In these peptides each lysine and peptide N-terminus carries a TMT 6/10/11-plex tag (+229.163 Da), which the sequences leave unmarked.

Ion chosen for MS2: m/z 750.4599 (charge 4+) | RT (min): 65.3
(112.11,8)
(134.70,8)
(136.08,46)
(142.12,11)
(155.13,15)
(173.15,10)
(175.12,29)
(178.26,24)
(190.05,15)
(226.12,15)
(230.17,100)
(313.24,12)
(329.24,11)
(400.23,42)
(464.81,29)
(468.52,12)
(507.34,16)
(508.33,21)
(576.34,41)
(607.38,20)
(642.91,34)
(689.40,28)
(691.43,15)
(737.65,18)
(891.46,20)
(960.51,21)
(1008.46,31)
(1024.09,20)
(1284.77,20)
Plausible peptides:
1) VKLESPTVSTLTPSSPGKLLTR [fairly high, 90%]
Mods: only the fixed ones; Precursor mass error: +1.9 ppm; Intensity explained: 38%; Bonds covered: 7 of 21; From protein: Pyrroline-5-carboxylate reductase 2 (PYCR2, Q96C36); Species: Homo sapiens; Observed mass: 2997.810 Da; Order taken from the database: K2-E4, P6-T7, V8-T12, P13-S15, P16-T21
Explained peaks: whole tag = 230.17, y1 = 175.12, b4^2 = 464.81, b5^2 = 508.33, b7^2 = 607.38, y10 = 1284.77, y7^2 = 507.34, b9-H2O^2 = 691.43, b1 = 329.24

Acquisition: Species in the dataset: Homo sapiens and Rattus norvegicus. Digested with Arg-C. Data were collected with HCD fragmentation on Orbitrap Fusion Lumos.